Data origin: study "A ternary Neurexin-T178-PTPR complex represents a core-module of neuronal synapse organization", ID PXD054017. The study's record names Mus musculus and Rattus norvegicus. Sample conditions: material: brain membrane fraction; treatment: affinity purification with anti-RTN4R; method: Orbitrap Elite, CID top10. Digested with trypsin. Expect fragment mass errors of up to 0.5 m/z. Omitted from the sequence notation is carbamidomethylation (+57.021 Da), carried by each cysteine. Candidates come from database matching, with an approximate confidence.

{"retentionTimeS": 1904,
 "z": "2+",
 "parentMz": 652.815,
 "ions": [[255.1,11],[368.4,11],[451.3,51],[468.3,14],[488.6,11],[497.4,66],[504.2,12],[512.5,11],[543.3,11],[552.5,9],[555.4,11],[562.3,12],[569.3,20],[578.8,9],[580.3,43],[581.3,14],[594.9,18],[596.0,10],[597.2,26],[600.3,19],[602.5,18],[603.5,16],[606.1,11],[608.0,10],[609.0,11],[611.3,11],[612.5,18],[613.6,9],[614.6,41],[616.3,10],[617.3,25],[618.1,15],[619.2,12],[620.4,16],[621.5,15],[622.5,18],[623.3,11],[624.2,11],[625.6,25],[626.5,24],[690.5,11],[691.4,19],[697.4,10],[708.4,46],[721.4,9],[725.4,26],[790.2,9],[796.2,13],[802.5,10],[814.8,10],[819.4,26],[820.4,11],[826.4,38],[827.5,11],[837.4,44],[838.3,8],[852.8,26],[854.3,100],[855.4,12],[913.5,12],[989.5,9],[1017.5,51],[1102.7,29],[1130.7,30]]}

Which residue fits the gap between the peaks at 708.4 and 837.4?
The residue mass of glutamate (E) is 129.0, which matches the gap of 129.0.

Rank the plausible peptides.
(pyro)-QAEREQEYIR [secure]

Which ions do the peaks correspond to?
y3 451.3
b4 468.3
y7(2+) 497.4
a5 569.3
y4 580.3
y4 isotope 581.3
b5 597.2
y5-NH3 691.4
y5 708.4
b6 725.4
y6-H2O 819.4
y6 837.4
y6 isotope 838.3
b7 854.3
b7 isotope 855.4
a8 989.5
b8 1017.5
b9 1130.7

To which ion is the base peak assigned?
Identity of m/z 854.3: b7 - the first 7 residues (QAEREQE), charge 1+.